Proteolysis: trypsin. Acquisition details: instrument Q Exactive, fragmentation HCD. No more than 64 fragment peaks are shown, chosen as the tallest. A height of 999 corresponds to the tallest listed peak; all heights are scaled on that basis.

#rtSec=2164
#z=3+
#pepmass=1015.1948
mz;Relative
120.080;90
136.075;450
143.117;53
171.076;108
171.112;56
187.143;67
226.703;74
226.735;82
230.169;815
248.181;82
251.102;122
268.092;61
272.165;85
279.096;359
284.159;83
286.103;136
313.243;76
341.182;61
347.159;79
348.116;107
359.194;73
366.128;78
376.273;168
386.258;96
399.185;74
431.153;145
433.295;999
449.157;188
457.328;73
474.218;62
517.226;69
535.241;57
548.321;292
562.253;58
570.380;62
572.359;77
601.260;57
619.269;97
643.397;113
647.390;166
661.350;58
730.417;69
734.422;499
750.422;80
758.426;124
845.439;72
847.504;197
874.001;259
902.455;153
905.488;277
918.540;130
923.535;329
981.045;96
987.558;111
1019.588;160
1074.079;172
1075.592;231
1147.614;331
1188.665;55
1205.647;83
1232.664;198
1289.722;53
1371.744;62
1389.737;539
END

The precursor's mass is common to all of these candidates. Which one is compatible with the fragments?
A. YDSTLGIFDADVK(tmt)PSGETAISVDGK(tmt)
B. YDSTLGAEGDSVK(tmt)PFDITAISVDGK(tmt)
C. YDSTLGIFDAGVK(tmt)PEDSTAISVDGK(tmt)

A
Number of matched b and y ions: 18 for A, 12 for B and 14 for C.

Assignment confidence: secure
Peak labels: 120.080 (F immonium) | 136.075 (Y immonium) | 143.117 (LG-CO internal) | 171.112 (LG internal) | 230.169 (tag ion) | 251.102 (a2) | 279.096 (b2) | 348.116 (b3-H2O) | 359.194 (STLG internal) | 366.128 (b3) | 376.273 (y1) | 433.295 (y2) | 457.328 (VK(tmt) internal) | 548.321 (y3) | 562.253 (b5-H2O) | 572.359 (DVK(tmt) internal) | 619.269 (b6-H2O) | 643.397 (ADVK(tmt) internal) | 647.390 (y4) | 734.422 (y5) | 847.504 (y6) | 874.001 (y13++) | 918.540 (y7) | 923.535 (y14++) | 981.045 (y15++) | 1019.588 (y8) | 1074.079 (y17++) | 1147.614 (y18++) | 1205.647 (y10) | 1232.664 (y20++) | 1389.737 (y12)